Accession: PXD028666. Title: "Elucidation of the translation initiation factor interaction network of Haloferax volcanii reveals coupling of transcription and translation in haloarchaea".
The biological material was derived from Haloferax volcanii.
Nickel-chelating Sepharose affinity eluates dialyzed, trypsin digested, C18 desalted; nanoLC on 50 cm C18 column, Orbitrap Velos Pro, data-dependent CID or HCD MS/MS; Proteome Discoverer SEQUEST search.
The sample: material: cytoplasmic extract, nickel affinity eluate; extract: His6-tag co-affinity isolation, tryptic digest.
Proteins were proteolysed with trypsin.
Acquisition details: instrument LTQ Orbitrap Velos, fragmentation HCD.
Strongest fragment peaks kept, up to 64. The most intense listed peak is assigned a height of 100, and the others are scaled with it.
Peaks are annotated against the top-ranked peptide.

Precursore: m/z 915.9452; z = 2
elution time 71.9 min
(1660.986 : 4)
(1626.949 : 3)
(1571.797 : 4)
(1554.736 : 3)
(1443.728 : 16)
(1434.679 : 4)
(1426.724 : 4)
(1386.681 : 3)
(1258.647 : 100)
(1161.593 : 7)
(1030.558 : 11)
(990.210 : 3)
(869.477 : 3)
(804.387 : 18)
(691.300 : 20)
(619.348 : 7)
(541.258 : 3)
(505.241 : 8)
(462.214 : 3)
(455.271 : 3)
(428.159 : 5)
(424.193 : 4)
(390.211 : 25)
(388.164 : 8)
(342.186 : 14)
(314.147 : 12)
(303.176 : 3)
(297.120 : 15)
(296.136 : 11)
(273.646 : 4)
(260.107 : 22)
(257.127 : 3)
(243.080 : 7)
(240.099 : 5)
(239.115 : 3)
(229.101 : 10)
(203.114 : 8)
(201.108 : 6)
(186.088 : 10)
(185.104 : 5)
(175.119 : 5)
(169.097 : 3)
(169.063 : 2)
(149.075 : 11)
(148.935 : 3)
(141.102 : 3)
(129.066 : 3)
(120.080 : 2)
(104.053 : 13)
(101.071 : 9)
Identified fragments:
m/z 175.119: y1 +R
m/z 303.176: y2 +Q
m/z 390.211: y3 +S
m/z 505.241: y4 +D
m/z 691.300: y6 +GE
m/z 804.387: y7 +L
m/z 1030.558: y9 +II
m/z 1161.593: y10 +M
m/z 1258.647: y11 +P
m/z 1443.728: y13 +GQ
m/z 1571.797: y14 +Q
m/z 260.107: b2 +MQ
m/z 388.164: b3 +Q
m/z 243.080: b2-NH3
m/z 428.159: b4-NH3
m/z 186.088: int QG
m/z 201.108: int PM-CO
m/z 229.101: int PM
m/z 257.127: int QQ
m/z 314.147: int QQG
m/z 342.186: int PMI
m/z 455.271: int PMII
m/z 101.071: Imm-Q
m/z 104.053: Imm-M
First choice: MQQGQPMIILGEDSQR
Estimated probability: 99%
Competing matches: n/a
Molecular formula: C75H127N23O26S2
Mass error: -0.3 ppm
Matched intensity: 74%
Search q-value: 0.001
Taxon: Haloferax volcanii